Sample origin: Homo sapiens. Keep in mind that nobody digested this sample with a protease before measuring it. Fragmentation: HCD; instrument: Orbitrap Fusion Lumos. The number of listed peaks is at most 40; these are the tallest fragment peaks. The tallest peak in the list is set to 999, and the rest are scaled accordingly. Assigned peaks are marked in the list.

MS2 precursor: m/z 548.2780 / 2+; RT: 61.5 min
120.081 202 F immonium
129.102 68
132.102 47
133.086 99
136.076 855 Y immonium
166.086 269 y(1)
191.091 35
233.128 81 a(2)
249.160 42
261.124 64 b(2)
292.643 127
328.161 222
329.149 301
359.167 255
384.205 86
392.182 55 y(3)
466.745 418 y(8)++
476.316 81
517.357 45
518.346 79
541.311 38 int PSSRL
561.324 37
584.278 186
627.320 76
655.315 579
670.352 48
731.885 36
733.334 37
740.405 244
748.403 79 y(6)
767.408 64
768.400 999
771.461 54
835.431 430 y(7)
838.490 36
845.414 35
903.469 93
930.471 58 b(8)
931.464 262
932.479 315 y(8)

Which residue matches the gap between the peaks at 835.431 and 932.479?
A gap of 97.048 fits proline (P), residue mass 97.053.

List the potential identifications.
YPSSRLPEF
Posterior probability: 0.99
Another precursor seems to contribute: RSDPQALYF (2+), giving y(2) 329.149, b(3) 359.167, b(5) 584.278, b(6) 655.315, b(7) 768.400, b(8) 931.464